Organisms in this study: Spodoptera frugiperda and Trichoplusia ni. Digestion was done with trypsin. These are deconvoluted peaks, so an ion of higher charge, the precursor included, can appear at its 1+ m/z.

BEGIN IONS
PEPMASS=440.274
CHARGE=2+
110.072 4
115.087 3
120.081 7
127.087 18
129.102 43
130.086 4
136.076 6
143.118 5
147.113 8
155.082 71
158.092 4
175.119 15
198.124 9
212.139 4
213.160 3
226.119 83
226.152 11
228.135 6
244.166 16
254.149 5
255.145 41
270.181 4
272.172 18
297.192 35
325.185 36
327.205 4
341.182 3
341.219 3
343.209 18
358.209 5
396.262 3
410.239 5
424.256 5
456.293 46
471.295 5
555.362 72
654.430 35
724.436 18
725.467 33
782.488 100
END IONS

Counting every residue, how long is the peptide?
Length: 9 residues.

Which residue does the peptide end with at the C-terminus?
Arginine, R.

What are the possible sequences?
{"PGAVVLAPR": "99%"}

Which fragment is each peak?
* 127.087 = a2
* 155.082 = b2
* 158.092 = y1-NH3
* 175.119 = y1
* 198.124 = a3
* 213.160 = int(VL)
* 226.119 = b3
* 228.135 = int(GAV)
* 255.145 = y2-NH3
* 270.181 = int(AVV)
* 272.172 = y2
* 297.192 = a4
* 325.185 = b4
* 327.205 = int(GAVV)
* 343.209 = y3
* 396.262 = a5
* 424.256 = b5
* 456.293 = y4
* 555.362 = y5
* 654.430 = y6
* 725.467 = y7
* 782.488 = y8

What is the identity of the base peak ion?
Identity of m/z 782.488: y8 - the last 8 residues (GAVVLAPR), charge 1+.

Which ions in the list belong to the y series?
y1, y2, y3, y4, y5, y6, y7 and y8.

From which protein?
Coatomer subunit beta (LOC118263235, A0A9R0CVX8, Spodoptera frugiperda), residues 758 to 766; it is shared, with other genes numbering 1.